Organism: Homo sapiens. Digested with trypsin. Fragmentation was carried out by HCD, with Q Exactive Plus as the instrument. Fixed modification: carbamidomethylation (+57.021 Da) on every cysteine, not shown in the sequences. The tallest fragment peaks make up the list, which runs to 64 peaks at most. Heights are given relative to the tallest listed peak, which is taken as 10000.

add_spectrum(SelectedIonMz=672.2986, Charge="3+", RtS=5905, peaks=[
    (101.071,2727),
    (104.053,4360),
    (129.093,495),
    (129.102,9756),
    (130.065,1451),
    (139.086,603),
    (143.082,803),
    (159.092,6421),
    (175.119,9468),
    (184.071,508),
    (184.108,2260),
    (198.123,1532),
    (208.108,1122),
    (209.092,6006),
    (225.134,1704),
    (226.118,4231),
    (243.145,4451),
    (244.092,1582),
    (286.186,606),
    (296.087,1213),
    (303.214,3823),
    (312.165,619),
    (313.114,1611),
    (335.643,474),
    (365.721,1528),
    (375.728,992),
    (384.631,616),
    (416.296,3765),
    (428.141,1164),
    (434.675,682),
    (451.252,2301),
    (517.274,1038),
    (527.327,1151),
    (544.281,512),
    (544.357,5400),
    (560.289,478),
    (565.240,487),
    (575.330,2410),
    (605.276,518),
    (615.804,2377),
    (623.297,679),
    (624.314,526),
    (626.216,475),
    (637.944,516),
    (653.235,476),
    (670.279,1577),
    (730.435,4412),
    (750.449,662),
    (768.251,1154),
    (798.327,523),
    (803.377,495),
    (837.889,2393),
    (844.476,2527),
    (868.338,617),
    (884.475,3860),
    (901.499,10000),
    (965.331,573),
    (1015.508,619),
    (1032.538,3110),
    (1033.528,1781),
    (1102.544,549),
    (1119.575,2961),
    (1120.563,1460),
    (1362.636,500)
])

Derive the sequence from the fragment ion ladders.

Precursor: m/z 672.2986; charge: 3+; neutral mass: 2013.874 Da.

Series: y; read from: C-terminus; start: water plus a proton (19.018):
y1 175.119: +156.101 = R
y2 303.214: +128.095 = K
y3 416.296: +113.082 = L/I
y4 544.357: +128.061 = Q
y5 730.435: +186.078 = W
y6 844.476: +114.041 = N
y7 901.499: +57.023 = G
y8 1032.538: +131.039 = M
y9 1119.575: +87.037 = S
From the end of the y ladder to the whole peptide (MH+): 895.31 = a gap, left open

Here is the b series, read from the N-terminus and starting from a proton (1.007):
b2 243.145: +242.138 = maybe E + L/I, or K + N; order not shown
b? 653.235: +410.090 = a gap, left open
b? 768.251: +115.016 = D

From b 768.251, y 1119.575 and the neutral mass: 128.06 = Q

Sequence with mass gaps: {242.138}{410.090}DQSMGNWQLKR. L stands for leucine or isoleucine, which have the same mass.

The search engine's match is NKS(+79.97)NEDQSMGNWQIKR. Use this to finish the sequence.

242.138: NK, 242.138 by calculation
410.090: S(+79.97)NE, 410.084 by calculation
Calculated mass 2013.873 Da; observed 2013.874 Da.

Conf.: firm
Ions assigned:
- 175.119: y1
- 303.214: y2
- 416.296: y3
- 544.357: y4
- 730.435: y5
- 365.721: y5(2+)
- 844.476: y6
- 901.499: y7
- 451.252: y7(2+)
- 1032.538: y8
- 1119.575: y9
- 560.289: y9(2+)
- 624.314: y10(2+)
- 803.377: y13(2+)
- 243.145: b2
- 653.235: b5
- 768.251: b6
- 384.631: b6(2+)
- 286.186: y2-NH3
- 527.327: y4-NH3
- 884.475: y7-NH3
- 1015.508: y8-NH3
- 1102.544: y9-NH3
- 615.804: y10-NH3(2+)
- 837.889: y14-H3PO4(2+)
- 225.134: b2-H2O
- 226.118: b2-NH3
- 312.165: b3-H3PO4
- 670.279: b6-H3PO4
- 335.643: b6-H3PO4(2+)
- 965.331: b8-H2O
- 244.092: internal-NE
- 101.071: imm(Q)
- 104.053: imm(M)
- 159.092: imm(W)